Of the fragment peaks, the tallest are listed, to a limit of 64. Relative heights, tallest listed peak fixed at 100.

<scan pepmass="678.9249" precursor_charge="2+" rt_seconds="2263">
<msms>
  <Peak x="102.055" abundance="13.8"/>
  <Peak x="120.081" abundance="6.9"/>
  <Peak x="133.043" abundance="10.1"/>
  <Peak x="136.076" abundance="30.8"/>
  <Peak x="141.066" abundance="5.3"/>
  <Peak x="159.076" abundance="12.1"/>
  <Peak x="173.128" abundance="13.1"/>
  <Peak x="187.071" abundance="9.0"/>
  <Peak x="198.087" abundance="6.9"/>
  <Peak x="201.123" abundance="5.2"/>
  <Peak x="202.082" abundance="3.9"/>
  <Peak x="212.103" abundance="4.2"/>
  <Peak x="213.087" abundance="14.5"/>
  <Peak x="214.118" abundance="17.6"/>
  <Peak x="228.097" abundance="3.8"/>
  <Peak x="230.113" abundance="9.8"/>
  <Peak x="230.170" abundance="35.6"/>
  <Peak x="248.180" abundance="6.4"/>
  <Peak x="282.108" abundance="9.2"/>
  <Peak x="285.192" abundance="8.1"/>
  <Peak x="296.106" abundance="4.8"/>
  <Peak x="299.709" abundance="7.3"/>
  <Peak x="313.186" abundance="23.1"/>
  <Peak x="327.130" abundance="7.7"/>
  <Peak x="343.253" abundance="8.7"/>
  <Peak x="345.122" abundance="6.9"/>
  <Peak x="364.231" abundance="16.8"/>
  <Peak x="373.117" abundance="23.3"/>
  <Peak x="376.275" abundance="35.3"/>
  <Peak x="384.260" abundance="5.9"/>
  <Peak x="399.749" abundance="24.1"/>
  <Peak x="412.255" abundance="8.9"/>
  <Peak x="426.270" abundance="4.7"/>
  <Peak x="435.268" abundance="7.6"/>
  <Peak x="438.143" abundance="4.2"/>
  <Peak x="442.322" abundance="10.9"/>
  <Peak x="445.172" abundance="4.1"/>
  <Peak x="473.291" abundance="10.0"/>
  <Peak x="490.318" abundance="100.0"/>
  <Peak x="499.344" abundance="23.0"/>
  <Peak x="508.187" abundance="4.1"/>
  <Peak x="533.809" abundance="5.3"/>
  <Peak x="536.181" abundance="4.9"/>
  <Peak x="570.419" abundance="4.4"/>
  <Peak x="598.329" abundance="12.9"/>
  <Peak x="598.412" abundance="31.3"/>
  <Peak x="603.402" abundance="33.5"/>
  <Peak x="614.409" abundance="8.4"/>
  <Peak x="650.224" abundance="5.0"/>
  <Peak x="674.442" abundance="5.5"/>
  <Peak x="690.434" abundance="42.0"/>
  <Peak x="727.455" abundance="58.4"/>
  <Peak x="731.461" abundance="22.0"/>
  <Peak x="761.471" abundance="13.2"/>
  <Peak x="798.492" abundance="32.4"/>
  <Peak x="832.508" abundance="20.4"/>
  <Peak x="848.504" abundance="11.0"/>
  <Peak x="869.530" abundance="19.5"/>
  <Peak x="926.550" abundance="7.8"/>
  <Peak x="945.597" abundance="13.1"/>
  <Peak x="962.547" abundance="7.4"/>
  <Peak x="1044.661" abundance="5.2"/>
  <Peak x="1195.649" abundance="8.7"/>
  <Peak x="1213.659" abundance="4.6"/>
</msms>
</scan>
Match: GGVVVLTGALNK(tmt) (near certain, 99%)
Modified residues: a TMT 6/10/11-plex tag on K12 | Chemical formula: C58[13C]4H110N15[15N]O17 | Calculated mass: 1355.8339 Da | Precursor error: +1.0 ppm | Share of listed intensity explained: 37% | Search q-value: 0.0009 | From protein: FAD-binding protein (DQK91_10490, A0A6P1ZFW2) | Organism: Oceanidesulfovibrio marinus | Precursor neutral mass: 1355.835 Da
Peak assignments: 376.275 [y1] | 490.318 [y2] | 603.402 [y3] | 674.442 [y4] | 731.461 [y5] | 832.508 [y6] | 945.597 [y7] | 1044.661 [y8] | 214.118 [b3] | 313.186 [b4] | 412.255 [b5] | 285.192 [a4] | 384.260 [a5] | 212.103 [int TGA-H2O] | 230.113 [int TGA] | 230.170 [cleaved tag]

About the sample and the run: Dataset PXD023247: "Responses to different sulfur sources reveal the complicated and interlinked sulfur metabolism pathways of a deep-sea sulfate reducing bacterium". The sample was obtained from Oceanidesulfovibrio marinus. Conditions of this sample: run type: fraction series; strain: CS1; material: cells. Proteolytic enzyme: trypsin. MS2 spectra: HCD, acquired on Q Exactive Plus.